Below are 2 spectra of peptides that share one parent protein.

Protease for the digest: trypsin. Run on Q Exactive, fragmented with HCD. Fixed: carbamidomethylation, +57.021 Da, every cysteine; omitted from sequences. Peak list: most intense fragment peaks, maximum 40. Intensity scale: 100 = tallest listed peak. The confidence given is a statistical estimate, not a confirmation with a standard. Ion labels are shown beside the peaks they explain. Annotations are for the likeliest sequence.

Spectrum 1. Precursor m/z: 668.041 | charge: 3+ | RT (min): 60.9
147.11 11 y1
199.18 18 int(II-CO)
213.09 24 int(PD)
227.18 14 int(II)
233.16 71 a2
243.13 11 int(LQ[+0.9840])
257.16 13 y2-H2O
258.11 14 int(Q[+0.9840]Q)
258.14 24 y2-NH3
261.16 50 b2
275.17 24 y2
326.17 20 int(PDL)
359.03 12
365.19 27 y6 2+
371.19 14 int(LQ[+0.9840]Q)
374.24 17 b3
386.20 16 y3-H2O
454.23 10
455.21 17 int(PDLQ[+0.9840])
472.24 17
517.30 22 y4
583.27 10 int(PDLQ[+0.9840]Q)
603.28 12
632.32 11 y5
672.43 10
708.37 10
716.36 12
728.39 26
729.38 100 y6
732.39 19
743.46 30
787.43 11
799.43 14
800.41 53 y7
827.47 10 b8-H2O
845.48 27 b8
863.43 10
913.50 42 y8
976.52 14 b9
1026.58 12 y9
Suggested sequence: FIILTDAAMIIAPDLQ[+0.9840]QK (highly likely)

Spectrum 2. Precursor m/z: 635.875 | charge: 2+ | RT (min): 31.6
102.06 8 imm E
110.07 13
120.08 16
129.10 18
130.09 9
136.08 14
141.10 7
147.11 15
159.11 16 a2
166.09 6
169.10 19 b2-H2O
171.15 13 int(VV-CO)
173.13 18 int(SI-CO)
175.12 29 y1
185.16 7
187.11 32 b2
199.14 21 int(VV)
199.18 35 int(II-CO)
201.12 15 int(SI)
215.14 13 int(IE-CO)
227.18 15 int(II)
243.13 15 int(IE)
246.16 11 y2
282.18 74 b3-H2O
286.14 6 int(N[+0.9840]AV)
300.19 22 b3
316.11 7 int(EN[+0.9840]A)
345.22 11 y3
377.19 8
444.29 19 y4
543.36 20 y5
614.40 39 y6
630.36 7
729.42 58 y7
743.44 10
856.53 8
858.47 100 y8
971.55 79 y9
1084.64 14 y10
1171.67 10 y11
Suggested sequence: VSIIEN[+0.9840]AVVVAR (almost certain)

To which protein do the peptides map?
Phosphate butyryltransferase (ptb2, B5YA15, Coprothermobacter proteolyticus).

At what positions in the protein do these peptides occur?
FIILTDAAMIIAPDLQQK (136-153), VSIIENAVVVAR (154-165).

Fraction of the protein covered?
They cover 30 of 303 residues (10%).